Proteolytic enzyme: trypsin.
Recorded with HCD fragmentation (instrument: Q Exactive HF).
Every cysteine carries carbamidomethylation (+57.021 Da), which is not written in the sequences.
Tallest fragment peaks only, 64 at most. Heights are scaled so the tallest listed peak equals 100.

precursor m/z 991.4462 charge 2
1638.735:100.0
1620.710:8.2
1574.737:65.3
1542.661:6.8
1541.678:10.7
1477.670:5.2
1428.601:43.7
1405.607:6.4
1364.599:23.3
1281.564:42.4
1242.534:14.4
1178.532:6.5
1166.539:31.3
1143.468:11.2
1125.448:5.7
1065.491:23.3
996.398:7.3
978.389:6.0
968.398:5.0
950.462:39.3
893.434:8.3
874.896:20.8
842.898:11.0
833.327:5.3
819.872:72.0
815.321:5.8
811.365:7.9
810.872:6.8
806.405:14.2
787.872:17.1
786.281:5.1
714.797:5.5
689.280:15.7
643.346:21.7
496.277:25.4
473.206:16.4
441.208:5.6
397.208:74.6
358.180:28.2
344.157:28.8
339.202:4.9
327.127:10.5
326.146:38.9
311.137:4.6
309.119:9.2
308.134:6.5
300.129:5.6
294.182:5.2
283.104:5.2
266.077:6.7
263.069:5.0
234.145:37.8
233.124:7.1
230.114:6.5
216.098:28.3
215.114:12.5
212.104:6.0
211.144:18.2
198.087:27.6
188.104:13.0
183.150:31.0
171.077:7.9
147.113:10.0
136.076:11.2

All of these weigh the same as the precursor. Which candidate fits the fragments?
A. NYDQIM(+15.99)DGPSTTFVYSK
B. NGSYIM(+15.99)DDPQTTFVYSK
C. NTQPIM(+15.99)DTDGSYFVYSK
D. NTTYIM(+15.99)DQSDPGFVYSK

(C)
Matching b and y ions: 5 for A, 5 for B, 19 for C and 6 for D.

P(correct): 0.99
Interpreted peaks:
136.08  imm Y
147.11  y1+
183.15  PI-CO internal
188.10  a2+
198.09  b2-H2O+
211.14  PI internal
212.10  TQ-H2O internal
216.10  b2+
230.11  TQ internal
234.15  y2+
263.07  M(+15.99)D internal
311.14  YF internal
326.15  b3-H2O+
327.13  b3-NH3+
339.20  QPI internal
344.16  b3+
358.18  PIM(+15.99) internal
397.21  y3+
441.21  b4+
473.21  PIM(+15.99)D internal
496.28  y4+
643.35  y5+
689.28  PIM(+15.99)DTD internal
714.80  y12++
787.87  y14-CH4SO++
806.41  y6+
810.87  y14-H2O++
811.37  y14-NH3++
819.87  y14++
874.90  y15-H2O++
893.43  y7+
950.46  y8+
1065.49  y9+
1166.54  y10+
1281.56  y11+
1364.60  y12-CH4SO+
1428.60  y12+
1541.68  y13+
1574.74  y14-CH4SO+
1638.74  y14+